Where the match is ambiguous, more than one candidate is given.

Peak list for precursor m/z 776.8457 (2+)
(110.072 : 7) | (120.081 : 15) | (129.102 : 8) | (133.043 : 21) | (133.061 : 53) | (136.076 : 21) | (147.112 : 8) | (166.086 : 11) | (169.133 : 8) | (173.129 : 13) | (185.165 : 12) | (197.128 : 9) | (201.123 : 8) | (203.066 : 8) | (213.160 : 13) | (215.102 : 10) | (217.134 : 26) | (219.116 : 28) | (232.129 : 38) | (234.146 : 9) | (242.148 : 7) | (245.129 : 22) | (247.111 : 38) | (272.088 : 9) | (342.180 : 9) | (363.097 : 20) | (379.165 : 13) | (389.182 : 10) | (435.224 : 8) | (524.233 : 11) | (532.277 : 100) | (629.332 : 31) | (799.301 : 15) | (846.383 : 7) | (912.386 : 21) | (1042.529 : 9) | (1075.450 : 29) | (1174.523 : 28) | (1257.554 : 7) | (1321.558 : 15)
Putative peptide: SDC[Carbamidomethyl]LGEHLYVM[Oxidation]VN
Conf.: near certain, 99%
Molecular formula: C65H101N17O23S2 | Monoisotopic mass: 1551.6698 Da | Mass error: +4.6 ppm | Matched intensity: 42% | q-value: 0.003 | Protein match: Methylosome subunit pICln (CLNS1A, P54105) | Taxon: Homo sapiens | Termini: one end was not made by the enzyme
Annotated peaks: 110.07 [imm H] | 133.04 [imm C(cam)] | 133.06 [y1] | 136.08 [imm Y] | 203.07 [b2] | 215.10 [y2-NH3] | 232.13 [y2] | 363.10 [b3] | 379.17 [y3] | 799.30 [b7] | 912.39 [b8] | 1075.45 [b9] | 1174.52 [b10] | 1257.55 [b11-CH4SO] | 1321.56 [b11]

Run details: The origin of the sample is Homo sapiens. Conditions of this sample: strain: HEK293T; material: cell lysate; extract: anti-FLAG immunoprecipitate, 3×FLAG peptide eluate; time: 48 h after transfection. Digestion was done with trypsin. MS instrument: Q Exactive HF | fragmentation: HCD.